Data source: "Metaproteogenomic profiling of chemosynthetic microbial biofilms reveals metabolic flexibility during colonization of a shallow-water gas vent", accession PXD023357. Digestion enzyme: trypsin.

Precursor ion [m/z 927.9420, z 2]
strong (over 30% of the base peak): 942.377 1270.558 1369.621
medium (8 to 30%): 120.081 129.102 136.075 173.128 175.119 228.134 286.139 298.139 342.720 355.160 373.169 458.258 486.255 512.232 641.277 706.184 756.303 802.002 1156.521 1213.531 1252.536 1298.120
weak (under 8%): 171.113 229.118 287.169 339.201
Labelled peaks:
ion	m/z
y4	512.23
y5	641.28
y6	756.30
y7	942.38
y9	1156.52
y10	1213.53
y11	1270.56
y12	1369.62
b2	171.11
b3	286.14
b4	373.17
b5	486.26
y1-H2O	129.10
y11-H2O	1252.54
b4-H2O	355.16
a5	458.26
internal-LD	229.12
Imm-Y	136.08
Ranked matches:
- GLDSLVGGTIWDEYSDK: fair
- GIDSLVGGTIWDEYSDK: speculative
Neutral mass: 1853.869 Da